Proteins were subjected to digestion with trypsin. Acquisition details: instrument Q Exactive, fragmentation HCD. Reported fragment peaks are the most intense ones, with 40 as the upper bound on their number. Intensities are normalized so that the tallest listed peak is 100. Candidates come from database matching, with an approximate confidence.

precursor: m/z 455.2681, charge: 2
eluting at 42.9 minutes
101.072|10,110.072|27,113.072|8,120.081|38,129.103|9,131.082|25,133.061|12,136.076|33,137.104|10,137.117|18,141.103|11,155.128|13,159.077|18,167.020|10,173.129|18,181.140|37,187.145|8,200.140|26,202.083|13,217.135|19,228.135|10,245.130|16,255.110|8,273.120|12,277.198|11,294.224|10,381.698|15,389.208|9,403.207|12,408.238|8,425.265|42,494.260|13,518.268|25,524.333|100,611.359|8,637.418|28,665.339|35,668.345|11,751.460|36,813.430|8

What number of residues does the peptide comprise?
The peptide is 8 residues long.

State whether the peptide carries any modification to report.
Yes. Modification list: a heavy SILAC label on R8.

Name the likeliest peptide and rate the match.
ASNIVMLR[Label:13C(6)]
Reliability: 0.99

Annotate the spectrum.
131.082 → a2
159.077 → b2
181.140 → y1
200.140 → int(NI-CO)
202.083 → int(SN)
228.135 → int(NI)
255.110 → b3-H2O
273.120 → b3
277.198 → y2-NH3
294.224 → y2
408.238 → y3-NH3
425.265 → y3
524.333 → y4
637.418 → y5
751.460 → y6